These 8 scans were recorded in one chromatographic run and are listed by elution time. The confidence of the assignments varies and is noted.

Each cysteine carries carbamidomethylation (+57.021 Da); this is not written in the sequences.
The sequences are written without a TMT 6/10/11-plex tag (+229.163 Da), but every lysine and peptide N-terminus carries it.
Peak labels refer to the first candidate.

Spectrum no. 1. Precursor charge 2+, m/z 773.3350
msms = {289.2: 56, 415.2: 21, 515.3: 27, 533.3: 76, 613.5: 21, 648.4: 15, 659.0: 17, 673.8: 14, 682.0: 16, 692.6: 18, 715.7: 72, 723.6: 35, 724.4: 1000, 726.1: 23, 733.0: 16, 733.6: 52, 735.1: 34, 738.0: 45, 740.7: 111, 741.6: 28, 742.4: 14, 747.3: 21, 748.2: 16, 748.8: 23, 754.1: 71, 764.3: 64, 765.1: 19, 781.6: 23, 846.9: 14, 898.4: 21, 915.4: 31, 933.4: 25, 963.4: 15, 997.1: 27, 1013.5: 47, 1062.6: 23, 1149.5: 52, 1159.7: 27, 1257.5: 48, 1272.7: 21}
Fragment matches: 289.2 (y(3) +GGR); 533.3 (y(5) +ED); 747.3 (y(7) +VD); 933.4 (y(9) +SV); 1062.6 (y(10) +E); 1149.5 (y(11) +S); 898.4 (b(6)); 1013.5 (b(7) +D); 1257.5 (b(9) +ED); 515.3 (b(3)-H3PO4); 1159.7 (b(9)-H3PO4); 724.4 (precursor-H3PO4 2+); 764.3 (precursor-H2O 2+)
Sequence: S(ph)SESVVDEDGGR
Probability: 0.85
Not ruled out: SS(ph)ESVVDEDGGR 0.10
Molecular formula: C55[13C]4H98N16[15N]O29P; Backbone bonds with an ion: 7 of 11; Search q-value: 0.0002; Protein: Microtubule-associated serine/threonine-protein kinase 3 (Mast3, Q3U214)

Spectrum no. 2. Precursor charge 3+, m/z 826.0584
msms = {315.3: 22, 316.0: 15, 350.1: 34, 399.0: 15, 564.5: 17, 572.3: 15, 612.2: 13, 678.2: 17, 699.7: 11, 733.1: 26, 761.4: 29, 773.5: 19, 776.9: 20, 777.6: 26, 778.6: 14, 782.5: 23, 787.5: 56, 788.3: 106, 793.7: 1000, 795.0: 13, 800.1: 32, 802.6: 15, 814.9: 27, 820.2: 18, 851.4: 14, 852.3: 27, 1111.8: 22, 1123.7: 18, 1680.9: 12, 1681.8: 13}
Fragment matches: 315.3 (y(3) 2+ +PKR); 350.1 (y(4)-H3PO4 2+); 733.1 (y(10)-H2O 2+); 761.4 (b(6)-NH3); 793.7 (precursor-H3PO4 3+)
Sequence: SASSDTSEELNSQDS(ph)PKR
Probability: 0.85
Not ruled out: SASSDTSEELNS(ph)QDSPKR 0.05
Molecular formula: C91[13C]8H165N26[15N]2O43P; Backbone bonds with an ion: 1 of 17; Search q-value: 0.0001; Protein: Na(+)/H(+) exchange regulatory cofactor NHE-RF1 (Nherf1, P70441)

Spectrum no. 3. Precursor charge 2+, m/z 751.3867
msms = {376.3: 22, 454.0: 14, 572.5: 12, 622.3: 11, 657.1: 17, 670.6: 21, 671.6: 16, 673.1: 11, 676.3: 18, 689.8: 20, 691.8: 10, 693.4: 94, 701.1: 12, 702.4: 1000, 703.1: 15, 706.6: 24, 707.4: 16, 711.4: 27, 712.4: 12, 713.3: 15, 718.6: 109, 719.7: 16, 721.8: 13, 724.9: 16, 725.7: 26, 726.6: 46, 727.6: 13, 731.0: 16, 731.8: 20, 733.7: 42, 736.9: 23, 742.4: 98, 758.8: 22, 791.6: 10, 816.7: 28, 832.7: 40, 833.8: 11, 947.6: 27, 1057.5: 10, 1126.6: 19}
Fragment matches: 376.3 (y(1) +K); 731.8 (y(4) +NLQ); 832.7 (y(5) +T); 947.6 (y(6) +D); 670.6 (b(4)); 572.5 (b(4)-H3PO4); 702.4 (precursor-H3PO4 2+); 742.4 (precursor-H2O 2+); 833.8 (y(5) M+1)
Sequence: S(ph)ASDTNLQK
Probability: 0.50
Not ruled out: SAS(ph)DTNLQK 0.40
Protein: Bridge-like lipid transfer protein family member 3B (Bltp3b, A2RSJ4)

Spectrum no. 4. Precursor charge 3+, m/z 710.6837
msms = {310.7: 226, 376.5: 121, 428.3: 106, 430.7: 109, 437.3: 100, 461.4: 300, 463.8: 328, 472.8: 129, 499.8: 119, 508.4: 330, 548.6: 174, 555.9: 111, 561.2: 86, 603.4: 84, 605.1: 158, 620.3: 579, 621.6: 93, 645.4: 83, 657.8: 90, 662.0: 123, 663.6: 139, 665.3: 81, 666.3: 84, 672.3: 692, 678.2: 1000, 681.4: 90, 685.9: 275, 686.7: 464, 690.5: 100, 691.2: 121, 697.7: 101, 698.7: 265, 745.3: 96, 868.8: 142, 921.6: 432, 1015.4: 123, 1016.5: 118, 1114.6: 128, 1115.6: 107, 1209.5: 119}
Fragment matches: 620.3 (y(5)); 310.7 (y(5) 2+); 561.2 (b(3) +LSM); 1015.4 (b(8)); 508.4 (b(8) 2+); 1114.6 (b(9) +V); 665.3 (b(11) 2+ +NT); 921.6 (b(15) 2+); 678.2 (precursor-H3PO4 3+); 1115.6 (b(9) M+1)
Sequence: LSMPQSAAVNTT(ph)PPHNR
Probability: 0.85
Not ruled out: LSMPQSAAVNT(ph)TPPHNR 0.05
Molecular formula: C84[13C]4H146N26[15N]O30PS; Backbone bonds with an ion: 6 of 16; Protein: Ral GTPase-activating protein subunit beta (Ralgapb, Q8BQZ4)

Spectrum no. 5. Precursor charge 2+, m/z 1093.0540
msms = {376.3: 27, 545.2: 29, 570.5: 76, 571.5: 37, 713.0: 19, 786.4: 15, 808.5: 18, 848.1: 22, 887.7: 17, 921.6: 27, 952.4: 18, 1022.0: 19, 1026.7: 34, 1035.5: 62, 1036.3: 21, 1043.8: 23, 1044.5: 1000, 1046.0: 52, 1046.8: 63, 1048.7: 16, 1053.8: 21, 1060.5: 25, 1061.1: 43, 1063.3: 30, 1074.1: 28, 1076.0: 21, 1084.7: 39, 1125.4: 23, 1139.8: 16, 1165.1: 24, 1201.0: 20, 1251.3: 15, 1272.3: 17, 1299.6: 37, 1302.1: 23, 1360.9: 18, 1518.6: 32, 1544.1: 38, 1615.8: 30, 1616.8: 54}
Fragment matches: 376.3 (y(1) +K); 570.5 (y(3) +PP); 1299.6 (b(7)); 1615.8 (b(10) +NMA); 545.2 (b(3)-H3PO4); 1044.5 (precursor-H3PO4 2+); 571.5 (y(3) M+1)
Sequence: DMS(ph)PSKDNMAPPK
Probability: 0.75
Not ruled out: DMSPS(ph)KDNMAPPK 0.15
Protein: Capping protein inhibiting regulator of actin like (Cracdl, E9Q3M9)

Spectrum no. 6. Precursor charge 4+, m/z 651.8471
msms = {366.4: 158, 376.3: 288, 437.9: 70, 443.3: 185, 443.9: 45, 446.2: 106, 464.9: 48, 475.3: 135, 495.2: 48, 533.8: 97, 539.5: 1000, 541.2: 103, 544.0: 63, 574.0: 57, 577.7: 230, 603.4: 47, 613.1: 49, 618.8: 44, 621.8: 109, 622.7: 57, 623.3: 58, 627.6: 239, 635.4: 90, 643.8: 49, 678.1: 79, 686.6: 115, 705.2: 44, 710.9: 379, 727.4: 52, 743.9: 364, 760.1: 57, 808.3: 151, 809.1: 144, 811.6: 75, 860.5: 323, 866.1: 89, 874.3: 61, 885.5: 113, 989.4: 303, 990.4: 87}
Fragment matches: 376.3 (y(1) +K); 475.3 (y(2) +V); 603.4 (y(3) +Q); 885.5 (y(6) +PAN); 443.3 (y(6) 2+); 621.8 (y(7) 2+ +K); 686.6 (y(8) 2+ +E); 760.1 (y(9) 2+ +F); 808.3 (y(10) 2+ +P); 539.5 (y(10) 3+); 866.1 (y(11) 2+ +D); 577.7 (y(11) 3+); 727.4 (b(4)); 874.3 (b(5) +F); 989.4 (b(6) +D); 860.5 (b(10) 2+); 811.6 (b(10)-H3PO4 2+); 627.6 (precursor-H3PO4 4+); 990.4 (b(6) M+1)
Sequence: TQS(ph)TFDPFEKPANQVK
Probability: 0.60
Not ruled out: TQST(ph)FDPFEKPANQVK 0.20; T(ph)QSTFDPFEKPANQVK 0.15
Protein: Cyclin-dependent kinase 14 (Cdk14, O35495)

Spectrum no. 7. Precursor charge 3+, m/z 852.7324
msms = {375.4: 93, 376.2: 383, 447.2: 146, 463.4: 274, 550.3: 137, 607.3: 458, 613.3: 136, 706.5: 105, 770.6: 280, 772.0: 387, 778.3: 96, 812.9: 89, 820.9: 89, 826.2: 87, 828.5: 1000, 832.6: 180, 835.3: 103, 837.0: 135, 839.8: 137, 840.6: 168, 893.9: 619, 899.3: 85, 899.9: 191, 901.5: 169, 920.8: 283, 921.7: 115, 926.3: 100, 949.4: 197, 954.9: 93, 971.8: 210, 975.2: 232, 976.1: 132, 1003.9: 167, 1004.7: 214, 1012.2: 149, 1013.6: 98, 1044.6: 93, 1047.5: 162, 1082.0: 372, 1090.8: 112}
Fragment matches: 376.2 (y(1) +K); 463.4 (y(2) +S); 550.3 (y(3) +S); 607.3 (y(4) +G); 770.6 (y(5) +Y); 901.5 (y(6) +M); 706.5 (b(10) 2+); 772.0 (b(11) 2+ +M); 828.5 (b(12) 2+ +L); 893.9 (b(13) 2+ +M); 1003.9 (b(15) 2+ +YG); 1090.8 (b(17) 2+ +SS); 613.3 (b(4)-H3PO4); 954.9 (b(15)-H3PO4 2+); 1082.0 (b(17)-H2O 2+); 1047.5 (b(16) 2+ or y(16)-H2O 2+)
Sequence: SQS(ph)VPMLDDEMLMYGSSK
Probability: 0.55
Not ruled out: S(ph)QSVPMLDDEMLMYGSSK 0.35
Protein: Leucine-rich repeat-containing protein 7 (Lrrc7, Q80TE7)

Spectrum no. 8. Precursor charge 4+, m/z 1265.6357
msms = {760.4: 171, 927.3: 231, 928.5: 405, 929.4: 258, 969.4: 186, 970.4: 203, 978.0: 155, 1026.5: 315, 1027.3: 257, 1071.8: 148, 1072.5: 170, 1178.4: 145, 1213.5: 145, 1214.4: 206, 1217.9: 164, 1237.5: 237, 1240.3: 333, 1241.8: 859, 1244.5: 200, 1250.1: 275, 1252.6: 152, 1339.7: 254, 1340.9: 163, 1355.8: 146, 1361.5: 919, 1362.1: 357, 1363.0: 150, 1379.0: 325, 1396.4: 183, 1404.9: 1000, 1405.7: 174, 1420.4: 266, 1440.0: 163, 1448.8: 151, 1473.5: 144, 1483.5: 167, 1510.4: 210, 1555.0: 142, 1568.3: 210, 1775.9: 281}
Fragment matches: 760.4 (y(5)); 927.3 (y(6) +S(ph)); 1026.5 (y(7) +V); 1244.5 (y(21) 2+); 969.4 (b(13) 2+); 1071.8 (b(15) 2+ +GF); 928.5 (y(7)-H3PO4); 929.4 (y(7)-H3PO4 M+1)
Sequence: TQEPAEPQKDELLGFTDQSFSPEDAESLSVLSVVS(ph)PDTAK
Probability: 0.55
Not ruled out: another sequence or form 0.45

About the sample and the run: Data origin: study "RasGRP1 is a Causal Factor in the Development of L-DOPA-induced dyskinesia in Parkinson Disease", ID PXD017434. Sample organism: Mus musculus. Experimental condition: material: striatum; treatment: L-DOPA; extract: phosphopeptide enrichment (Fe-NTA). Enzymatic digestion was performed using trypsin. How were the spectra acquired? On Orbitrap Fusion, using CID. Fragments were measured at unit resolution, so match them within 0.5 m/z.